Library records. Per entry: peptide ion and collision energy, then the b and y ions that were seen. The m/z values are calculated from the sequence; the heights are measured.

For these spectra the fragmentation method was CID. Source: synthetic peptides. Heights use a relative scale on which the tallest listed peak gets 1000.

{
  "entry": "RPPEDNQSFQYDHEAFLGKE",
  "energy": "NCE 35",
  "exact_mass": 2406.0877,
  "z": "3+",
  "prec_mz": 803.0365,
  "moz": [254.1611,276.1554,333.1768,419.1961,446.2609,462.7121,465.7376,480.2565,523.2511,536.2463,593.3293,595.2834,600.2756,604.7828,664.3665,668.8120,681.8073,709.3264,739.3207,742.3463,785.8622,793.4091,807.8502,837.3849,849.8915,872.3715,906.9130,907.8901,924.4170,930.4680,964.4265,981.4243,1028.9478,1037.9663,1045.4949,1066.4771,1071.4854,1077.4741,1126.0005,1130.5245,1199.5439,1208.5582,1336.6168,1362.6073,1477.6343,1483.6852],
  "relInt": [20,30,90,10,70,40,60,20,20,60,60,180,60,40,80,20,50,30,20,40,50,40,20,50,20,340,110,390,90,60,40,900,130,1000,80,860,90,60,130,150,70,90,20,30,70,10],
  "ann": ["b(2)","y(2)","y(3)","b(7)^2","y(4)","b(8)^2","y(8)^2","b(4)","y(9)^2","b(9)^2","y(5)","b(5)","b(10)^2","y(10)^2","y(6)","y(11)^2","b(11)^2","b(6)","b(12)^2","y(12)^2","y(13)^2","y(7)","b(13)^2","b(7)","y(14)^2","b(14)^2","y(15)^2","b(15)^2","b(8)","y(8)","y(16)^2","b(16)^2","y(17)^2","b(17)^2","y(9)","b(18)^2","b(9)","y(18)^2","y(19)^2","b(19)^2","b(10)","y(10)","y(11)","b(11)","b(12)","y(12)"]
}

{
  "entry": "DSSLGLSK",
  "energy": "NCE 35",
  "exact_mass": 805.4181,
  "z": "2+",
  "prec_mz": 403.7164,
  "moz": [147.1128,203.0663,234.1448,290.0983,302.6869,346.2029,347.2289,460.2038,517.3344,573.2878,604.3665,660.3199],
  "relInt": [119,381,405,71,48,95,119,71,333,357,1000,71],
  "ann": ["y(1)","b(2)","y(2)","b(3)","y(6)^2","y(7)^2","y(3)","b(5)","y(5)","b(6)","y(6)","b(7)"]
}

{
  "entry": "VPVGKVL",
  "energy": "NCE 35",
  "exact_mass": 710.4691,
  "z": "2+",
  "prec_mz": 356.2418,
  "moz": [197.1284,258.1812,296.1969,306.7076,416.2867,481.3133,515.3552,580.3817,612.4079],
  "relInt": [80,30,20,1000,60,10,190,20,90],
  "ann": ["b(2)","y(5)^2","b(3)","y(6)^2","y(4)","b(5)","y(5)","b(6)","y(6)"]
}

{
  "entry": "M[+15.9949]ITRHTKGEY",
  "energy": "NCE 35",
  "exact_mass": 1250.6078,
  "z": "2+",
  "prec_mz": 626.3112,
  "moz": [261.1267,362.1744,378.6947,442.7422,471.2529,496.2402,518.2755,535.7742,552.7935,597.2878,655.3344,734.3468,756.3821,884.4771,890.4479,941.4985,991.4955,1104.5796],
  "relInt": [20,41,82,592,163,245,82,1000,41,163,163,41,184,82,41,61,102,20],
  "ann": ["b(2)","b(3)","b(6)^2","b(7)^2","b(8)^2","y(4)","b(4)","b(9)^2","y(9)^2","y(5)","b(5)","y(6)","b(6)","b(7)","y(7)","b(8)","y(8)","y(9)"]
}

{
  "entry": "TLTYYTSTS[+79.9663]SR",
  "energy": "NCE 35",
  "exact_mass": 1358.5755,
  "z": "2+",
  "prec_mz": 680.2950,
  "moz": [215.1390,262.1510,316.1867,429.1494,441.1737,479.2500,522.7053,530.1970,573.2292,617.2291,629.7712,642.3134,718.2767,743.3610,830.3931,881.3400,931.4407,1044.4034,1098.4391,1145.4510,1185.4711],
  "relInt": [190,130,200,180,20,240,30,180,1000,540,30,320,990,170,60,970,50,520,40,910,20],
  "ann": ["b(2)","y(2)","b(3)","y(3)","y(7)^2","b(4)","y(8)^2","y(4)","y(9)^2","y(5)","y(10)^2","b(5)","y(6)","b(6)","b(7)","y(7)","b(8)","y(8)","b(9)","y(9)","b(10)"]
}

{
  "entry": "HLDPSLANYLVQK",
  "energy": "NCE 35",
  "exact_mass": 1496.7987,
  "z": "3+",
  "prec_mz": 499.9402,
  "moz": [147.1128,251.1503,275.1714,325.6972,332.1767,366.1772,367.6952,374.2398,382.7187,418.2372,424.7167,463.2299,474.7793,487.3239,506.2484,550.2620,562.7904,612.3246,650.3872,663.3461,676.3539,734.3832,764.4301,835.4672,848.4261,948.5513,1011.4894,1124.5735],
  "relInt": [50,10,130,60,260,70,1000,370,280,320,160,20,150,390,140,240,530,620,340,870,260,240,700,180,130,10,40,20],
  "ann": ["y(1)","b(2)","y(2)","y(5)^2","b(6)^2","b(3)","b(7)^2","y(3)","y(6)^2","y(7)^2","b(8)^2","b(4)","y(8)^2","y(4)","b(9)^2","b(5)","b(10)^2","b(11)^2","y(5)","b(6)","b(12)^2","b(7)","y(6)","y(7)","b(8)","y(8)","b(9)","b(10)"]
}

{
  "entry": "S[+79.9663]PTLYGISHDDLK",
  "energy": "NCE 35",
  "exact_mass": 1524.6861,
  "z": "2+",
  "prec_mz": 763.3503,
  "moz": [260.1969,524.2589,580.8010,627.3097,631.3248,679.8512,714.3417,884.4472,1047.5105,1160.5946,1266.5038],
  "relInt": [40,10,20,10,110,150,1000,60,60,20,30],
  "ann": ["y(2)","y(9)^2","y(10)^2","y(5)","y(11)^2","y(12)^2","y(6)","y(8)","y(9)","y(10)","b(11)"]
}

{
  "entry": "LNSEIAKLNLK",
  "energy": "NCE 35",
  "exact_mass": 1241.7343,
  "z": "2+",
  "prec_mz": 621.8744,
  "moz": [228.1343,260.1969,308.2130,315.1663,374.2398,400.2737,435.2582,444.2089,464.7949,487.3239,508.3109,548.8217,557.2930,565.3324,615.4188,686.4559,756.4250,799.5400,869.5091,928.5826,983.5520,1015.6146,1096.6361],
  "relInt": [160,110,30,90,190,100,50,260,60,540,1000,100,160,830,220,780,100,690,240,280,170,630,220],
  "ann": ["b(2)","y(2)","y(5)^2","b(3)","y(3)","y(7)^2","b(8)^2","b(4)","y(8)^2","y(4)","y(9)^2","b(10)^2","b(5)","y(10)^2","y(5)","y(6)","b(7)","y(7)","b(8)","y(8)","b(9)","y(9)","b(10)"]
}

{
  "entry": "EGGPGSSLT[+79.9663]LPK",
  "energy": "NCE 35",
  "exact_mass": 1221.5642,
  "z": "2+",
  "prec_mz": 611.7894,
  "moz": [187.0713,244.1656,341.1456,357.2496,369.6935,398.1670,413.2095,441.7202,485.1991,490.2466,518.7574,538.2637,547.2681,572.2311,651.3477,685.3151,738.3798,825.4117,866.3292,882.4332,979.4132,1036.5074,1076.4659,1093.5289],
  "relInt": [10,1000,60,320,440,160,60,330,170,490,860,400,200,220,230,50,630,260,20,150,200,20,60,50],
  "ann": ["b(2)","y(2)","b(4)","y(3)","y(6)^2","b(5)","y(7)^2","y(8)^2","b(6)","y(9)^2","y(10)^2","y(4)","y(11)^2","b(7)","y(5)","b(8)","y(6)","y(7)","b(9)","y(8)","b(10)","y(10)","b(11)","y(11)"]
}

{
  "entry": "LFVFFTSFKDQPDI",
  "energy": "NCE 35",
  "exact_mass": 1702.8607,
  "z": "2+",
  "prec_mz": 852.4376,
  "moz": [261.1598,344.1816,360.2282,472.2402,507.2966,559.3077,587.2672,599.2930,616.8212,654.3650,672.8271,680.8505,715.3621,722.3614,729.3768,755.4127,786.8903,795.8956,842.4447,862.4305,949.4625,989.5131,1050.5103,1117.6080,1197.5786,1232.6350,1344.6471,1360.6936,1443.7155],
  "relInt": [30,370,40,10,50,10,30,60,50,90,60,70,220,100,110,110,590,140,140,180,230,90,260,60,140,90,120,1000,30],
  "ann": ["b(2)","y(3)","b(3)","y(4)","b(4)","b(9)^2","y(5)","y(10)^2","b(10)^2","b(5)","y(11)^2","b(11)^2","y(6)","y(12)^2","b(12)^2","b(6)","b(13)^2","y(13)^2","b(7)","y(7)","y(8)","b(8)","y(9)","b(9)","y(10)","b(10)","y(11)","b(11)","y(12)"]
}

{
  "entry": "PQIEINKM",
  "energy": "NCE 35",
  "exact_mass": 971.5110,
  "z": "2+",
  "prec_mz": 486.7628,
  "moz": [150.0583,226.1186,253.1438,278.1533,339.2027,374.2071,392.1962,412.2372,438.2364,468.2453,505.2803,581.3293,634.3229,695.3723,747.4069,823.4672,875.4655],
  "relInt": [92,1000,23,103,356,23,161,391,34,529,172,333,345,230,896,253,80],
  "ann": ["y(1)","b(2)","y(4)^2","y(2)","b(3)","y(6)^2","y(3)","b(7)^2","y(7)^2","b(4)","y(4)","b(5)","y(5)","b(6)","y(6)","b(7)","y(7)"]
}

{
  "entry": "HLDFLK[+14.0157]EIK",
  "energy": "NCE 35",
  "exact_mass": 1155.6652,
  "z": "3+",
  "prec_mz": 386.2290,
  "moz": [147.1128,251.1503,260.1969,322.7207,366.1772,396.2549,449.2451,453.7684,505.7871,510.3104,513.2456,531.3501,626.3297,897.4828],
  "relInt": [70,110,400,10,240,380,1000,80,280,210,70,40,80,10],
  "ann": ["y(1)","b(2)","y(2)","y(5)^2","b(3)","y(6)^2","b(7)^2","y(7)^2","b(8)^2","y(8)^2","b(4)","y(4)","b(5)","b(7)"]
}